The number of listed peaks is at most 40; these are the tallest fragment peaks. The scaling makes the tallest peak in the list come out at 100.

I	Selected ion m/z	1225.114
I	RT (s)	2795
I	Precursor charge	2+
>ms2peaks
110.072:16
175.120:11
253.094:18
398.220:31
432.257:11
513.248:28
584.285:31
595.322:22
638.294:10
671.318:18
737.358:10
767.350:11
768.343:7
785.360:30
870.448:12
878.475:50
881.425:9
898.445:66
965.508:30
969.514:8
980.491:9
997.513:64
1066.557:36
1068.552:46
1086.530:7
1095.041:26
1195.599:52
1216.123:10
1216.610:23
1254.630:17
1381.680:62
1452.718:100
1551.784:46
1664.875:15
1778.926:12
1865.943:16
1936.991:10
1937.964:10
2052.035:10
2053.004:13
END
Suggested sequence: LFHDASNLVAWETSPSVYSGIR [0.99]
Mods: none; Elemental formula: C111H165N29O34; Theoretical neutral mass: 2448.2074 Da; Protein match: Inositol polyphosphate-5-phosphatase A (INPP5A, Q14642); Observed mass: 2448.213 Da
What each peak is: [(110.07, "imm. H"), (175.12, "y1"), (253.09, "internal HD"), (398.22, "b3"), (432.26, "y4"), (513.25, "b4"), (584.29, "b5"), (595.32, "y5"), (671.32, "b6"), (767.35, "b7-H2O"), (785.36, "b7"), (870.45, "a8"), (878.48, "y8"), (881.43, "b8-NH3"), (898.45, "b8"), (965.51, "y9"), (969.51, "a9"), (980.49, "b9-NH3"), (997.51, "b9"), (1066.56, "y10"), (1068.55, "b10"), (1086.53, "y20-NH3++"), (1095.04, "y20++"), (1195.60, "y11"), (1216.61, "p-NH3++"), (1254.63, "b11"), (1381.68, "y12"), (1452.72, "y13"), (1551.78, "y14"), (1664.88, "y15"), (1778.93, "y16"), (1865.94, "y17"), (1936.99, "y18")]

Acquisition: The sample material stems from Homo sapiens. Fragmentation was carried out by HCD.